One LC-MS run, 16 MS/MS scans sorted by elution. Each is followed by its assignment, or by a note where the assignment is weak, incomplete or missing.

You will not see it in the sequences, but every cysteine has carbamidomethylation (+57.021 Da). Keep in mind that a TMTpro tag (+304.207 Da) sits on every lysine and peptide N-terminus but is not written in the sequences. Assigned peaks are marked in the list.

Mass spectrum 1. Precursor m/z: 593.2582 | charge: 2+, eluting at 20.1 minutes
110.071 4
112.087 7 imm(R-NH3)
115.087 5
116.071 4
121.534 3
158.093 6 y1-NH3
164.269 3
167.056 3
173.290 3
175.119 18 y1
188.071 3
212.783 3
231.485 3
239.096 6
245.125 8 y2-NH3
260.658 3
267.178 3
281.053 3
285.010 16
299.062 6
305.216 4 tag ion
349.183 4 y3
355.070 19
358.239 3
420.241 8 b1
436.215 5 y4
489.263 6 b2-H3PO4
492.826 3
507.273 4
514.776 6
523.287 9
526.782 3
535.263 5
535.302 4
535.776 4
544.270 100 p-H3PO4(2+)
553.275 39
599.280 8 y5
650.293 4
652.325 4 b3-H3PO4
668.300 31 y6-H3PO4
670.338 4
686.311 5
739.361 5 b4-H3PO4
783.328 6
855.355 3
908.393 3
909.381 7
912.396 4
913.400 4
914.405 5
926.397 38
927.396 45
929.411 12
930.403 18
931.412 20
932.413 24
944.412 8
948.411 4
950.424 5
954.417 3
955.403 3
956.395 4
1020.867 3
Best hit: DS[+79.9663]YSSSR
Confidence: 80%
Alternative assignments: DSYS[+79.9663]SSR (15%)

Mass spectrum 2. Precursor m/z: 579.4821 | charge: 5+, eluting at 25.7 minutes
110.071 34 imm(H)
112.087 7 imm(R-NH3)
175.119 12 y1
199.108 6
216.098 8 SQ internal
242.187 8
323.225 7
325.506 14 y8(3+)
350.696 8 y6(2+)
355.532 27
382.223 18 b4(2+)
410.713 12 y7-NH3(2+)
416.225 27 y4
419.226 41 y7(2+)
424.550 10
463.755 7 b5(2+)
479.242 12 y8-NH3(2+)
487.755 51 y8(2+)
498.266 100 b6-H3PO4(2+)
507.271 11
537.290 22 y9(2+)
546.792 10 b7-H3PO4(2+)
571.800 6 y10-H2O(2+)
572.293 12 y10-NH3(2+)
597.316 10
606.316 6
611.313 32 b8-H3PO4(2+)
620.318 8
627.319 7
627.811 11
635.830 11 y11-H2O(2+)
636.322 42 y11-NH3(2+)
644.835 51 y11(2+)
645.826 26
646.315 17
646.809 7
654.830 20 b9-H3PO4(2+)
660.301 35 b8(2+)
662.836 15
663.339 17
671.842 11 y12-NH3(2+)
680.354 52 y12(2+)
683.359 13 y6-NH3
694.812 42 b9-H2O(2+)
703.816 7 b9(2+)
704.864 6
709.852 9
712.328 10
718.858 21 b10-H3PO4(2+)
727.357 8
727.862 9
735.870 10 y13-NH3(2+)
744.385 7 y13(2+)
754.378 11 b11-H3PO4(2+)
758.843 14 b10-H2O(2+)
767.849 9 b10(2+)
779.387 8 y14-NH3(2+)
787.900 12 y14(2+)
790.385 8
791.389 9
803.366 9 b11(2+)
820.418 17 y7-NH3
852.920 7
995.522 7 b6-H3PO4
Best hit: TSNRYS[+79.9663]PESQAQSVHHQRPGSR
Confidence: 95%
Intensity explained: 76%
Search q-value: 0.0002
Taxon: Homo sapiens

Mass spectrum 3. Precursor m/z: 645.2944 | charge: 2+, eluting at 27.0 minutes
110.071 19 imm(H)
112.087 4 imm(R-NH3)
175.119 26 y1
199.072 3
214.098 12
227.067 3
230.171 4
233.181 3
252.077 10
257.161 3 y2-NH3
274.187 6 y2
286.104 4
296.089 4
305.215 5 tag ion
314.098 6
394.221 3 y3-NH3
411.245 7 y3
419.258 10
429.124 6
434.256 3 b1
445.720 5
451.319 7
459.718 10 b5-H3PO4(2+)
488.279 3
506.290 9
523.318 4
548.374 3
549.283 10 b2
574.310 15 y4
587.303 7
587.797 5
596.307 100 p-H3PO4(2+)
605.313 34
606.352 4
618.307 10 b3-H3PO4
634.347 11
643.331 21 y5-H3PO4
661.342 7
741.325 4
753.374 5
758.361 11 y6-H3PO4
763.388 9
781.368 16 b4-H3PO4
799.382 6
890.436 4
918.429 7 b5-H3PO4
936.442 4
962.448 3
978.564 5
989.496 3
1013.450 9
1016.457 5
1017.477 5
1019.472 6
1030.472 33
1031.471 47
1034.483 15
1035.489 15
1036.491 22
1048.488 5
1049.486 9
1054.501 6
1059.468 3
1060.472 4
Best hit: EDS[+79.9663]YHVR
Confidence: 99%
Intensity explained: 41%
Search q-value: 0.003
Taxon: Homo sapiens

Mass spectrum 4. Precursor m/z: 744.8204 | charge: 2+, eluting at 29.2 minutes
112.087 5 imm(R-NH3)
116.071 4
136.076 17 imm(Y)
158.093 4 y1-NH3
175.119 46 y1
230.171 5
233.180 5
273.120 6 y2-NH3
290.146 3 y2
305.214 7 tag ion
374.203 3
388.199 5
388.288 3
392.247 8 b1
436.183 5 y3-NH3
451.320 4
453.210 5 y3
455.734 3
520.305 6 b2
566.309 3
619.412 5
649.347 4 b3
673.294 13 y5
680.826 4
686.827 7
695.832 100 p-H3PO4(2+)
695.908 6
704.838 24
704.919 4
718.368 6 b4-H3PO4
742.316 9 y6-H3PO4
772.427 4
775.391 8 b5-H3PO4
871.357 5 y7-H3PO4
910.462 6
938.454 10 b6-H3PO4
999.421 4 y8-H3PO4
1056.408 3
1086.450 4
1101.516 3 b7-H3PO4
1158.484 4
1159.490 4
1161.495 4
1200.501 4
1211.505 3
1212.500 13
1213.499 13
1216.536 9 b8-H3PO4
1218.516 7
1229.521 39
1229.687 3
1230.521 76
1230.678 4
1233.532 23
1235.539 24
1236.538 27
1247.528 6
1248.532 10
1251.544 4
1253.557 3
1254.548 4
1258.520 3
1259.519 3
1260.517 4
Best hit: SQES[+79.9663]GYYDR
Confidence: 99%
Intensity explained: 42%
Taxon: Homo sapiens

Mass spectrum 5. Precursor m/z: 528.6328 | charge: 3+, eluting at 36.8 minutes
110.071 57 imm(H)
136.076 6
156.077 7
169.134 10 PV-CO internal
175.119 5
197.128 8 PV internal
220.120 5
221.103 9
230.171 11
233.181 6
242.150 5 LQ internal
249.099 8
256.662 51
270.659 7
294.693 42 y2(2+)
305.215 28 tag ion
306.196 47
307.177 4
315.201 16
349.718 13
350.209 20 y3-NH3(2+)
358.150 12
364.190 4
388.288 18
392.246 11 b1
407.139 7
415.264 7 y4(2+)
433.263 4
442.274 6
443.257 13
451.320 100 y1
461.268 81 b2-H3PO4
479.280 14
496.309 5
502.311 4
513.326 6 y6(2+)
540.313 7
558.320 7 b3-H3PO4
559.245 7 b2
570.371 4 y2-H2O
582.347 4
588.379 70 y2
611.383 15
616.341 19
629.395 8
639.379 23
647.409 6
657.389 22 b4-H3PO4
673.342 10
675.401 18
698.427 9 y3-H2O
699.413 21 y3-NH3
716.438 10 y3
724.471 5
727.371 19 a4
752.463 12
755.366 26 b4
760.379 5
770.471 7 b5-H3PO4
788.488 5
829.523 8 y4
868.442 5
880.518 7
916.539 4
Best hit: SS[+79.9663]PVLQHK
Confidence: 98%
Intensity explained: 57%
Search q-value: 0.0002
Taxon: Homo sapiens

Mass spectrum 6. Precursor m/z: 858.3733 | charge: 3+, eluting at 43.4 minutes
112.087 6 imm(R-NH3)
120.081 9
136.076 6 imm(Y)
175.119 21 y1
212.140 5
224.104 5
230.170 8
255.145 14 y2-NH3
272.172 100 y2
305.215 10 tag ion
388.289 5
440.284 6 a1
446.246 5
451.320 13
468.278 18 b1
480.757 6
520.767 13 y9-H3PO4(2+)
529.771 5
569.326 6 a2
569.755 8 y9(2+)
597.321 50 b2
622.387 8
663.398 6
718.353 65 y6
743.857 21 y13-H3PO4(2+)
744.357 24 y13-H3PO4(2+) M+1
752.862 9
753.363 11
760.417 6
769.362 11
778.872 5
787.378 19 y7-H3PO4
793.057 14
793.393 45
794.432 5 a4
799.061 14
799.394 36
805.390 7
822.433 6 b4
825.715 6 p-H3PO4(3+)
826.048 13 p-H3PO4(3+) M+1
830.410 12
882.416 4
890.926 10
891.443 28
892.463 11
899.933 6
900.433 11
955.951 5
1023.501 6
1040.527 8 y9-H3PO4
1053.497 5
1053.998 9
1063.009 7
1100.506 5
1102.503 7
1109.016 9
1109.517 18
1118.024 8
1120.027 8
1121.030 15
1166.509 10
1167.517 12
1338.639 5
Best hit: YEPQS[+79.9663]PGYEPRS[+79.9663]PGYEPR
Confidence: 99%
Intensity explained: 49%
Taxon: Homo sapiens

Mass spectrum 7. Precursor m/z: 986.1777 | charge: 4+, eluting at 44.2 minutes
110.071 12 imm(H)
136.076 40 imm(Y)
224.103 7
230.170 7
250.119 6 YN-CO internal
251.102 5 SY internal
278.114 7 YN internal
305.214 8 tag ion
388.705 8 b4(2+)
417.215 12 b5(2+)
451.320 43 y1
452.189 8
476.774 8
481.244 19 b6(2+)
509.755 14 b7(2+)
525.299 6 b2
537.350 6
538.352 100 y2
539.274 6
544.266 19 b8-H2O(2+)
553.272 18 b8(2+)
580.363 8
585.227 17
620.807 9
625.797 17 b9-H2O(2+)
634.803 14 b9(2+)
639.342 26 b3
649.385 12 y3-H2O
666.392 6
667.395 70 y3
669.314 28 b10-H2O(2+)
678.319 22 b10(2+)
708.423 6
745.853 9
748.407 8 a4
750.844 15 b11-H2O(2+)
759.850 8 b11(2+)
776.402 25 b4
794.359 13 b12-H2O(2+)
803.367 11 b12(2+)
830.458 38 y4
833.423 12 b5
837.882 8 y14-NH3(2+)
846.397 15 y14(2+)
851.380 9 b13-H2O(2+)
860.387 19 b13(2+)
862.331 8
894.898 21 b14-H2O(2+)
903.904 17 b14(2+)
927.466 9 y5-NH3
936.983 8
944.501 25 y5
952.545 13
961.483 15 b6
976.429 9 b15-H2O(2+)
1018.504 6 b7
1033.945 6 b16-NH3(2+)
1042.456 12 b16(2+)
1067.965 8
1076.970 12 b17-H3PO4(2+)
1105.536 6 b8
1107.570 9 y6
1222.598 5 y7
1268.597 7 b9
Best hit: GYNHGQGSYSYSNSYNS[+79.9663]PGGGGGSDYNYESK
Confidence: 70%
Alternative assignments: GYNHGQGSYSYSNS[+79.9663]YNSPGGGGGSDYNYESK (15%); GYNHGQGSYS[+79.9663]YSNSYNSPGGGGGSDYNYESK (5%); GYNHGQGSYSYS[+79.9663]NSYNSPGGGGGSDYNYESK (5%)
Taxon: Homo sapiens

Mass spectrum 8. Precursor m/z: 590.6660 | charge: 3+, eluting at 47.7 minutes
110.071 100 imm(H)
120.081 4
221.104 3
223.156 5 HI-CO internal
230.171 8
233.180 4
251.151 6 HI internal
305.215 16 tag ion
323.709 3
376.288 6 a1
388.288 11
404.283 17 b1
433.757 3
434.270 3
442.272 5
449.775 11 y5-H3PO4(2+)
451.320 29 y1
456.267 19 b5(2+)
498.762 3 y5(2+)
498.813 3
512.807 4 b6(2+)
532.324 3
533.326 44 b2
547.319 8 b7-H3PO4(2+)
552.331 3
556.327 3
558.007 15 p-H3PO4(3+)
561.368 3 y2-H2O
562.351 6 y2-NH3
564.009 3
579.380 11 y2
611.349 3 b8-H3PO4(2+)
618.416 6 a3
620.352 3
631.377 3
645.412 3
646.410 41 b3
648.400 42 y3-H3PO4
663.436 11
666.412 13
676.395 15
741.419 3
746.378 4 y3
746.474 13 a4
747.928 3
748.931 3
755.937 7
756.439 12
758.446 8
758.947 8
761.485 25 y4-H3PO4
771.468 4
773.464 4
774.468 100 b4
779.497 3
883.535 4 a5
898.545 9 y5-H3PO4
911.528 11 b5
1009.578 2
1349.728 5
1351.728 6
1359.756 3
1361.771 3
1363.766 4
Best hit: VELQHIS[+79.9663]QK
Confidence: 99%
Intensity explained: 75%
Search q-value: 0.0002
Taxon: Homo sapiens

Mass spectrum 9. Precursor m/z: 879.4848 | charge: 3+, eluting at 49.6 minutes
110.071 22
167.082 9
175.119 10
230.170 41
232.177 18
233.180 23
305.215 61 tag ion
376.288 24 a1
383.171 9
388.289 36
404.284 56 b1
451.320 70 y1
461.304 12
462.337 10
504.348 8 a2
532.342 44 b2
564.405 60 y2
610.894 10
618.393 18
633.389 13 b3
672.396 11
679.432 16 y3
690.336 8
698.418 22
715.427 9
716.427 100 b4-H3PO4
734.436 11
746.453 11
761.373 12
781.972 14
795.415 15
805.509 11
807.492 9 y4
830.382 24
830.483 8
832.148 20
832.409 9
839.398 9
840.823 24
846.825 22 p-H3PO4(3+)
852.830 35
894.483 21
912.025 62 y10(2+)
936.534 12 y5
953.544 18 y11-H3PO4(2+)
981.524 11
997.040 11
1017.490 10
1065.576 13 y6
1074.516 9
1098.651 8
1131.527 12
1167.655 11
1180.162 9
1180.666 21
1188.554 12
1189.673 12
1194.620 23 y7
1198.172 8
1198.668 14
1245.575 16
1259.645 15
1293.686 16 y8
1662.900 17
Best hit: VQTT[+79.9663]PKVEEEQDLK
Confidence: 99%
Intensity explained: 48%
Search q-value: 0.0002
Taxon: Homo sapiens

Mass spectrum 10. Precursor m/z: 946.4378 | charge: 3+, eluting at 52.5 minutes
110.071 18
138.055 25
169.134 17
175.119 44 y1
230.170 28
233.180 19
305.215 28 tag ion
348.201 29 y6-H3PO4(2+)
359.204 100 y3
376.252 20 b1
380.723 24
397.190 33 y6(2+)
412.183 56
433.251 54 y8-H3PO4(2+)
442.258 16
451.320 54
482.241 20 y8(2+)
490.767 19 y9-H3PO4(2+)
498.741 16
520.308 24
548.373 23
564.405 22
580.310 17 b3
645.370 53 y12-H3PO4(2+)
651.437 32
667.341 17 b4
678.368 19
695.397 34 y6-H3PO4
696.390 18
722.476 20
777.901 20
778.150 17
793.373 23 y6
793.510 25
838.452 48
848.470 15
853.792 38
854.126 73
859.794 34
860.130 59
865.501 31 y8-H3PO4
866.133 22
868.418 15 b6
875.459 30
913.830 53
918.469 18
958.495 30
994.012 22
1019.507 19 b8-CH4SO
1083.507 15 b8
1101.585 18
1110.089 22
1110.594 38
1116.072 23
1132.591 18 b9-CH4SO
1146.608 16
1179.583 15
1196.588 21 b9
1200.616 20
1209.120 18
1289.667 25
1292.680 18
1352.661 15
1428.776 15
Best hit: AGM[+15.9949]SSNQSISS[+79.9663]PVLDAVPRT[+79.9663]PSR
Confidence: 75%
Alternative assignments: AGM[+15.9949]SSNQSIS[+79.9663]SPVLDAVPRT[+79.9663]PSR (10%)
Taxon: Homo sapiens

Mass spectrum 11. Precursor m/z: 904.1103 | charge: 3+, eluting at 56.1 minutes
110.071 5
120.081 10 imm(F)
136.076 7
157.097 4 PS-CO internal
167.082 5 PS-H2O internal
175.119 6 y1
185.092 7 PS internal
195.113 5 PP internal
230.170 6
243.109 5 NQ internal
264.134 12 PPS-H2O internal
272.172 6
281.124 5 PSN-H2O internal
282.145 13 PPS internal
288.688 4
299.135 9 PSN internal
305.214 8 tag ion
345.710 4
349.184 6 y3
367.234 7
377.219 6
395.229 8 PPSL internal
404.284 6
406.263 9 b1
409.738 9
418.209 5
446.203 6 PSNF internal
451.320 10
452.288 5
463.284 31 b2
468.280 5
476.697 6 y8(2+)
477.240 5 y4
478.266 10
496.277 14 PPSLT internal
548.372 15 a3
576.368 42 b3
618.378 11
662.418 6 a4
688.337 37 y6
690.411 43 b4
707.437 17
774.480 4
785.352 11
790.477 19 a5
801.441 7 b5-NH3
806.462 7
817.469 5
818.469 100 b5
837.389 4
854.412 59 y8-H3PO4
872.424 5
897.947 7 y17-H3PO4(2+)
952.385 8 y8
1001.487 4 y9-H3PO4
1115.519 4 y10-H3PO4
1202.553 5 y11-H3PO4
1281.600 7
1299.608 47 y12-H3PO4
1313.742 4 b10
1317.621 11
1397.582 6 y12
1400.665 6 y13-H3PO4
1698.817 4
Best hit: TGINQPPSLTPSNFPS[+79.9663]PNQSSR
Confidence: 99%
Intensity explained: 76%
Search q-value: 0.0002
Taxon: Homo sapiens

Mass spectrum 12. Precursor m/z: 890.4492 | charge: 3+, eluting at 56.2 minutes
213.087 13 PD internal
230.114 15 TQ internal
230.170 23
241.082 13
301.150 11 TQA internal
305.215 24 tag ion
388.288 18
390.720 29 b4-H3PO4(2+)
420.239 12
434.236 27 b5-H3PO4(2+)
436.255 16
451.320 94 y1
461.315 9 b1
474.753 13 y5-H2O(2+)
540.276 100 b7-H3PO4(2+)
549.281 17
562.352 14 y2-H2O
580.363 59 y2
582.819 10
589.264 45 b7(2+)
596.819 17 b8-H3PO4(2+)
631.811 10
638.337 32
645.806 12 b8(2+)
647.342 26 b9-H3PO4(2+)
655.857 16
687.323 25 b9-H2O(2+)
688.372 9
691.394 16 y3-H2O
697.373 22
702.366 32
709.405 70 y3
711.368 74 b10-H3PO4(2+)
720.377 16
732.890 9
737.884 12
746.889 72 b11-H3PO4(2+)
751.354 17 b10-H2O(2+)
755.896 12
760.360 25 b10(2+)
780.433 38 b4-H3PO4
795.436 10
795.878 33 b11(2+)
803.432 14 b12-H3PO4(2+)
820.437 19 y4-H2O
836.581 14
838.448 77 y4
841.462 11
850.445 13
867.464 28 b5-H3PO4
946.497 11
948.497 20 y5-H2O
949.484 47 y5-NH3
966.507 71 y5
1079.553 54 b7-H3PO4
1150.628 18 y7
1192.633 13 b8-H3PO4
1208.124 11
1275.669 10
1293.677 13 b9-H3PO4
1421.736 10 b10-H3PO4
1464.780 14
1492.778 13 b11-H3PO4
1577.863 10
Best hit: RSYS[+79.9663]SPDITQAIQEEEK
Confidence: 75%
Alternative assignments: RS[+79.9663]YSSPDITQAIQEEEK (10%); RSYSS[+79.9663]PDITQAIQEEEK (10%)
Taxon: Homo sapiens

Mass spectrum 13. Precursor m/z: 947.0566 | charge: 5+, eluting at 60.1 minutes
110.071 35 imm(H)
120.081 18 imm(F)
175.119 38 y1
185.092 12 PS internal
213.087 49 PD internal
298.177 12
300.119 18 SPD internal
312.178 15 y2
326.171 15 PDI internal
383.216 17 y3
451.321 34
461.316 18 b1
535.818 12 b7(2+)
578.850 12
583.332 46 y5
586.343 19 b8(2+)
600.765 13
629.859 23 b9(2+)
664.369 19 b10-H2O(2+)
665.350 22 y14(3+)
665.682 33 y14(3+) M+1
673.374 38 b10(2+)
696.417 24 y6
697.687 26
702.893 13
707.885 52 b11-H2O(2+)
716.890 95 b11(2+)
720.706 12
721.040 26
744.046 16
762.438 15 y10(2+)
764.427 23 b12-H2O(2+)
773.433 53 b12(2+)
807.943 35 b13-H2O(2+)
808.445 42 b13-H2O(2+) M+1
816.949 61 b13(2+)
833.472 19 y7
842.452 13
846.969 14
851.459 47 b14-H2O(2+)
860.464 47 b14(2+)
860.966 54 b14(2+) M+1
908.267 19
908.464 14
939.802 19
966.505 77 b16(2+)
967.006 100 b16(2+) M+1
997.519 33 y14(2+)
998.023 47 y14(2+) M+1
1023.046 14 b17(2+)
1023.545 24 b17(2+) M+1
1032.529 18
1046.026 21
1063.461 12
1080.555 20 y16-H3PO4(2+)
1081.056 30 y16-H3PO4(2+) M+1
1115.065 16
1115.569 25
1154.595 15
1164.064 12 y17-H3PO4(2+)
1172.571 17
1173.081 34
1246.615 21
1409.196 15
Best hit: RPPSQSLTSSSLSSPDIFDS[+79.9663]PS[+79.9663]PEEDKEEHISLAHR
Confidence: 99%
Intensity explained: 76%
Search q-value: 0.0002
Taxon: Homo sapiens

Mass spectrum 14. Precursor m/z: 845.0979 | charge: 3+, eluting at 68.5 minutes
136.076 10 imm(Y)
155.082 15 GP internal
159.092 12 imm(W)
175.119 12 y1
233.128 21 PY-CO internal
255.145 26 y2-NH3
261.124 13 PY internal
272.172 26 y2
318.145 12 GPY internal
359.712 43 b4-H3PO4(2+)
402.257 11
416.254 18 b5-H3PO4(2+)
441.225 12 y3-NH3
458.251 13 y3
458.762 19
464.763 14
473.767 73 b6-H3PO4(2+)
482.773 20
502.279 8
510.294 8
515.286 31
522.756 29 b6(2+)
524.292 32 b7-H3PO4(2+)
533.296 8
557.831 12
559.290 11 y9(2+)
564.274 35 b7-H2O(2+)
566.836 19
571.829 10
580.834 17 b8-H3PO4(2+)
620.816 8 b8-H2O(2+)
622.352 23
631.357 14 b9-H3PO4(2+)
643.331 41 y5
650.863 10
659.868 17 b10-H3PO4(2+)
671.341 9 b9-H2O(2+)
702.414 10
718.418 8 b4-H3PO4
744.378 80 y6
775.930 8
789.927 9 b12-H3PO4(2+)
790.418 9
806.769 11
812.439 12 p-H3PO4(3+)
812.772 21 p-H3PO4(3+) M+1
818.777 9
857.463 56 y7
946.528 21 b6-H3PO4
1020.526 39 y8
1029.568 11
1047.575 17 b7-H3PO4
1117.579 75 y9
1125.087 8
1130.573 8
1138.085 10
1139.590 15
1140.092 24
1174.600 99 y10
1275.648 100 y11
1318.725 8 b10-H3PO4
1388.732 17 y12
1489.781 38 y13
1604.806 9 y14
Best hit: RTSS[+79.9663]LDTITGPYLTGQWPR
Confidence: 75%
Alternative assignments: RTS[+79.9663]SLDTITGPYLTGQWPR (15%)
Taxon: Homo sapiens

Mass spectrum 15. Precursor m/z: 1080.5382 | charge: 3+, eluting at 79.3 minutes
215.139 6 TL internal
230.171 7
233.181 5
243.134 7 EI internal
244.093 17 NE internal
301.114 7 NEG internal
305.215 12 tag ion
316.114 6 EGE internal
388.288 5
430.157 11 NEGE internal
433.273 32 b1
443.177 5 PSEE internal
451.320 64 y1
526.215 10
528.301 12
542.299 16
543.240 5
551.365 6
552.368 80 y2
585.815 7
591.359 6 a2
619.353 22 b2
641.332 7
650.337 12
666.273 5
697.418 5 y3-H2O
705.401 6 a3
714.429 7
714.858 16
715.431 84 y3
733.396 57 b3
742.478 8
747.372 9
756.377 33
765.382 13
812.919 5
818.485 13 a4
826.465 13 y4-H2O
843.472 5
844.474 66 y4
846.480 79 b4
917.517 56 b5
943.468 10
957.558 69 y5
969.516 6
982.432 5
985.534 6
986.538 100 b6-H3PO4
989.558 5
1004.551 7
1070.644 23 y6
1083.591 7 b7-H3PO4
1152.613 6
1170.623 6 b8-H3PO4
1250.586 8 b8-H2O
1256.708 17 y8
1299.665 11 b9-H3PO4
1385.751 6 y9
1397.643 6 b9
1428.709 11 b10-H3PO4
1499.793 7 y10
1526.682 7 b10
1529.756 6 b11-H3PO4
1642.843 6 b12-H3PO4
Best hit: QWNLAS[+79.9663]PSEETLNEGEILEYTK
Confidence: 95%
Intensity explained: 80%
Taxon: Homo sapiens

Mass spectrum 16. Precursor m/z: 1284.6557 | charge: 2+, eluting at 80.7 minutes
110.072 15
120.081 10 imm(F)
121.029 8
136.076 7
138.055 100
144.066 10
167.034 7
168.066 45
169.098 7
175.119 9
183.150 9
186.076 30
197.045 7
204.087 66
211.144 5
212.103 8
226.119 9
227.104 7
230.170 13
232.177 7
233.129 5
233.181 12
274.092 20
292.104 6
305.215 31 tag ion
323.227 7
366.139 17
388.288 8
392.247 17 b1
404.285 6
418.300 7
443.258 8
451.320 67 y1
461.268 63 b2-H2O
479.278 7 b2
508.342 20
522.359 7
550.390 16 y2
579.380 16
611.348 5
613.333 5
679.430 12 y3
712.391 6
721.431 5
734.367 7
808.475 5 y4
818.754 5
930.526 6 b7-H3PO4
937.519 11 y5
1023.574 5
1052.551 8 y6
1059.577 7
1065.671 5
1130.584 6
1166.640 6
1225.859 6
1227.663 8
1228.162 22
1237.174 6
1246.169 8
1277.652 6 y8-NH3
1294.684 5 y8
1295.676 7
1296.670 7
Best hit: SSPAT[+79.9663]SLFVELDEEEVK
Confidence: 40%
Alternative assignments: SSPATS[+79.9663]LFVELDEEEVK (35%); SS[+79.9663]PATSLFVELDEEEVK (25%)
Taxon: Homo sapiens

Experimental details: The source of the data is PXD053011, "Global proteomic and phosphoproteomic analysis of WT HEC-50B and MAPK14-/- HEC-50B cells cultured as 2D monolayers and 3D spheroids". Sampled organism(s): Homo sapiens. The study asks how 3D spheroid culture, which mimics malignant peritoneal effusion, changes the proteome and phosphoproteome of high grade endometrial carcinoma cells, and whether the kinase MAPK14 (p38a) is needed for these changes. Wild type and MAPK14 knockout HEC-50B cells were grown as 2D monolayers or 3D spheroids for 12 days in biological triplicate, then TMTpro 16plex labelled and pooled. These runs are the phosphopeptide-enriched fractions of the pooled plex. The peptides result from digestion with trypsin. Spectra were acquired by HCD fragmentation; the instrument was Orbitrap Exploris 480.